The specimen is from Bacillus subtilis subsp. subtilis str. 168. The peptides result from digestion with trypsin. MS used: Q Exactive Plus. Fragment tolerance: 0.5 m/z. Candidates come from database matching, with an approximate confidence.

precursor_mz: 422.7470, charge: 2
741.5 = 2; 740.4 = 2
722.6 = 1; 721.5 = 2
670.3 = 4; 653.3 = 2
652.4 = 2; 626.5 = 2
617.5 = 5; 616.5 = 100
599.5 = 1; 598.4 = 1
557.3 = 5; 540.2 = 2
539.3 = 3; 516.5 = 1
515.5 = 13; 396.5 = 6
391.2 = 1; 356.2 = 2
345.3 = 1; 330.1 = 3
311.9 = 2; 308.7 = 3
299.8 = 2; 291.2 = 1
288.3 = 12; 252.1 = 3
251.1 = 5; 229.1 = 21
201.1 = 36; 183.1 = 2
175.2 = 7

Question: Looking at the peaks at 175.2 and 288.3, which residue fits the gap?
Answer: Gap of 113.1 observed, consistent with residue mass 113.1 for leucine or isoleucine (L/I).

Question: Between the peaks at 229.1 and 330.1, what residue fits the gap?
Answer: Delta = 101.0; match: threonine (T) (residue mass 101.0).

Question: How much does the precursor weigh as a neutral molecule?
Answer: 843.479 Da, which is the difference m/z − 1.00728 multiplied by 2.

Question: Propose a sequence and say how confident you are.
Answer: DITNILR (0.95)

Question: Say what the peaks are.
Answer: 175.2 = y1 | 201.1 = a2 | 229.1 = b2 | 288.3 = y2 | 308.7 = y5(2+) | 330.1 = b3 | 356.2 = y6-H2O(2+) | 515.5 = y4 | 516.5 = y4 iso1 | 539.3 = b5-H2O | 557.3 = b5 | 616.5 = y5 | 617.5 = y5 iso1 | 670.3 = b6

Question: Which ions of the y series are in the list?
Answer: y1, y2, y4 and y5.